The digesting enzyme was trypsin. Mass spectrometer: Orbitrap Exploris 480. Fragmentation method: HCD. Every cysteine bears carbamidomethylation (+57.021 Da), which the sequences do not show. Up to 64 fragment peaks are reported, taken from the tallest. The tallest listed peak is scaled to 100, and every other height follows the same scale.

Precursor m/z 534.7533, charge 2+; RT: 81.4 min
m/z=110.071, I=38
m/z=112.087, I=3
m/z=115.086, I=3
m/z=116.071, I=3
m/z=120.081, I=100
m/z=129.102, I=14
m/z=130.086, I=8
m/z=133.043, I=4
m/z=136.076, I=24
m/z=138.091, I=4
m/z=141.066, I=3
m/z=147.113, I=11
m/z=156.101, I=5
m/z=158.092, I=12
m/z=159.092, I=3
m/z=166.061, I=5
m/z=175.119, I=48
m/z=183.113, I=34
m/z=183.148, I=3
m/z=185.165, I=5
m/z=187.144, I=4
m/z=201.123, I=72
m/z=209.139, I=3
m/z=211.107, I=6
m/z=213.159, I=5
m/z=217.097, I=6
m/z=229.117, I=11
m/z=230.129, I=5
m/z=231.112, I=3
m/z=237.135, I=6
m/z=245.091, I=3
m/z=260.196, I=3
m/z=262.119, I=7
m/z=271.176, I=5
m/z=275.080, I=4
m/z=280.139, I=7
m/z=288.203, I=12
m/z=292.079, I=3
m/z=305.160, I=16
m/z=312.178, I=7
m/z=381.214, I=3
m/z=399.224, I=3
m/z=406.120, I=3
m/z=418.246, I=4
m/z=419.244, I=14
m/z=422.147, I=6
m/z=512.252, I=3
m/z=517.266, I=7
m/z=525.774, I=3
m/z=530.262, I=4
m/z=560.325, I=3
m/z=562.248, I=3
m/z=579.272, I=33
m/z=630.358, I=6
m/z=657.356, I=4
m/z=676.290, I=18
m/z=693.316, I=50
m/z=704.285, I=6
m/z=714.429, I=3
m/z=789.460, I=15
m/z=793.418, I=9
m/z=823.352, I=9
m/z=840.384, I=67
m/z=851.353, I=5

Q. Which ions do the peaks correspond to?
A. {"175.119": "y1 +R", "288.203": "y2 +L", "419.244": "y3 +M", "579.272": "y4 +C", "693.316": "y5 +N", "840.384": "y6 +F", "229.117": "b2 +EV", "158.092": "y1-NH3", "271.176": "y2-NH3", "562.248": "y4-NH3", "676.290": "y5-NH3", "823.352": "y6-NH3", "211.107": "b2-H2O", "201.123": "a2", "262.119": "int FN", "275.080": "int NC", "292.079": "int CM", "406.120": "int NCM", "422.147": "int FNC", "112.087": "imm R-NH3", "120.081": "imm F", "133.043": "imm C(cam)"}

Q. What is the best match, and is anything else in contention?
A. EVFNCMLR
Chance of being right: 0.99

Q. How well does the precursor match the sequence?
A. Error in ppm: +2.6 (calculated m/z 534.7519).